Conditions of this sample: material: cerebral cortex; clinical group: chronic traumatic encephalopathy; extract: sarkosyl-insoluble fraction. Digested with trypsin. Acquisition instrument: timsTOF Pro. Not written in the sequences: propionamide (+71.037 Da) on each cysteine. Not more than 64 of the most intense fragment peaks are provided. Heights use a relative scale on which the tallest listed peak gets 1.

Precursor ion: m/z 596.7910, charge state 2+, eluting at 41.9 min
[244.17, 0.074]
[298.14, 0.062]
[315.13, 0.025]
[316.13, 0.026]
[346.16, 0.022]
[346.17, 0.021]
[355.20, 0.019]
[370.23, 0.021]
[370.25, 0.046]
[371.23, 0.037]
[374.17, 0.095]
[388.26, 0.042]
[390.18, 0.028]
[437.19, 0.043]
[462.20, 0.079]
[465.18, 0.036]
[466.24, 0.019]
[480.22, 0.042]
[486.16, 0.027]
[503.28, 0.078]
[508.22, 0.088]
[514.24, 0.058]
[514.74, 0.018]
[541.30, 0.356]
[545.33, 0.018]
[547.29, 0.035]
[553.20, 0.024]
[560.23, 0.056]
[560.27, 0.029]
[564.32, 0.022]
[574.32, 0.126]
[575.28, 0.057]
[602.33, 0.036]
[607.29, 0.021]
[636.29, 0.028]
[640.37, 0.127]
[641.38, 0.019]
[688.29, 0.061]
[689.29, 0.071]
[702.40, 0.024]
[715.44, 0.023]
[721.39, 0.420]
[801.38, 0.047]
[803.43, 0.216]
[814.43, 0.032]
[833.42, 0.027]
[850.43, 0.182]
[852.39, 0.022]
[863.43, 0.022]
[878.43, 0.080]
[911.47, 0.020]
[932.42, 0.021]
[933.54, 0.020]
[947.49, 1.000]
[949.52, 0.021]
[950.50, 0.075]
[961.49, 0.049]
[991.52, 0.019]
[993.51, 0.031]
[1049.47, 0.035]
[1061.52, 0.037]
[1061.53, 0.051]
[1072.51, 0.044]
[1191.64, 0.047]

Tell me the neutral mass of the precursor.
Computed: 1191.567 Da. Method: (m/z − 1.00728) × 2.

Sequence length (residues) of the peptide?
Residues: 10.

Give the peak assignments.
315.13 → internal ADQ
370.25 → y3-H2O
371.23 → y3-NH3
374.17 → internal PEF
388.26 → y3
462.20 → internal FADQ
503.28 → y4
574.32 → y5
688.29 → internal PEFADQ
721.39 → y6
833.42 → y7-NH3
850.43 → y7
947.49 → y8
1061.52 → y9

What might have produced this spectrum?
MNPEFADQIK (99%)

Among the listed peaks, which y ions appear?
y3, y4, y5, y6, y7, y8 and y9.

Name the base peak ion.
m/z 947.49 is assigned as y8, that is, the last 8 residues (PEFADQIK), charge 1+.

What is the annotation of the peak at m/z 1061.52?
At m/z 1061.52 the ion is y9, which denotes the last 9 residues (NPEFADQIK), charge 1+.